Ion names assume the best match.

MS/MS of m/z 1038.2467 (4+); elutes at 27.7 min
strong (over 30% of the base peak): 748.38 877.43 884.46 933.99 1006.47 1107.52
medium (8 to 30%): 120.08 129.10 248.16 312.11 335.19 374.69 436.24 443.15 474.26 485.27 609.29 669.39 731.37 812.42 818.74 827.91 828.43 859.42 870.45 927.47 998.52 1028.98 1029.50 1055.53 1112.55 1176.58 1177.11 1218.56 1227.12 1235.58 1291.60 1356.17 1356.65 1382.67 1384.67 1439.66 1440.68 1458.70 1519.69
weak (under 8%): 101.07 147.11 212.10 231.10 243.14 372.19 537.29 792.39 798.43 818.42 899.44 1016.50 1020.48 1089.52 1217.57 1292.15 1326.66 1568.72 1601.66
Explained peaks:
  147.11 y1
  248.16 y2
  335.19 y3
  436.24 y4
  537.29 y5
  748.38 y7
  374.69 y7^2+
  877.43 y8
  1006.47 y9
  1107.52 y10
  1235.58 y11
  1382.67 y12
  1439.66 y13
  1568.72 y14
  243.14 b2
  372.19 b3
  485.27 b4
  669.39 b6
  798.43 b7
  927.47 b8
  998.52 b9
  1326.66 b12
  792.39 b14^2+
  827.91 b15^2+
  884.46 b16^2+
  933.99 b17^2+
  1055.53 b19^2+
  1112.55 b20^2+
  1176.58 b21^2+
  1227.12 b22^2+
  818.42 b22^3+
  1356.17 b24^2+
  1384.67 b25^2+
  129.10 y1-18
  731.37 y7-17
  859.42 y8-18
  1089.52 y10-18
  1217.57 y11-18
  1218.56 y11-17
  609.29 y11-18^2+
  212.10 int(PN)
  231.10 int(TE)
  101.07 Imm-Q
  120.08 Imm-F
Sequence: NKEIALEEAQAEKEAIVENNQTEEGFQTEEPNTTSTK 0.99
Mods: none; Share of listed intensity explained: 77%; Backbone bonds with an ion: 29 of 36; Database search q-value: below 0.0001; From protein: Cell division protein FtsA (ftsA, F0RDT6); Residues: 390-426; Observed mass: 4148.958 Da; Order not shown by the fragments: N1-K2, A5-L6, Q10-E12, K13-E14, E18-N19, P31-N32

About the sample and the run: Species listed for the study: Cellulophaga lytica and Pseudosulfitobacter pseudonitzschiae. The proteins were cleaved with trypsin. The spectra come from Orbitrap Exploris 480, and fragmentation was by HCD.